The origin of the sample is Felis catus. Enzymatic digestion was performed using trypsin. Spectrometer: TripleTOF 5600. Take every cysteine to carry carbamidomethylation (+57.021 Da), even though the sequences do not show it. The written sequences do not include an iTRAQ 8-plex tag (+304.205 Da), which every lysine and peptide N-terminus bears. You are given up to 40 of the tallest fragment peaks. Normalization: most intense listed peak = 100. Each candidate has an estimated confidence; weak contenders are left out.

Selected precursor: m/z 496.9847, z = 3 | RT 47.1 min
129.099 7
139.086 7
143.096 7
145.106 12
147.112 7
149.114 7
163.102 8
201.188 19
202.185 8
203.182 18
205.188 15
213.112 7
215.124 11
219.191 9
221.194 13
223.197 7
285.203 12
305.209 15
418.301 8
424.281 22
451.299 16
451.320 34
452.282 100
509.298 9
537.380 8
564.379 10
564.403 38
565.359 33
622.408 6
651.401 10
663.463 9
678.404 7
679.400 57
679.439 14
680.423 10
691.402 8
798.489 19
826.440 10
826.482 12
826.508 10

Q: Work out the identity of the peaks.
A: 451.32 y1 | 564.40 y2 | 663.46 y3 | 452.28 b1 | 565.36 b2 | 679.40 b3 | 826.48 b4 | 424.28 a1 | 537.38 a2 | 651.40 a3

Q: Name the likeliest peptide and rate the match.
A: FINFVLK
How sure: near certain

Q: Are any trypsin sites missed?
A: None.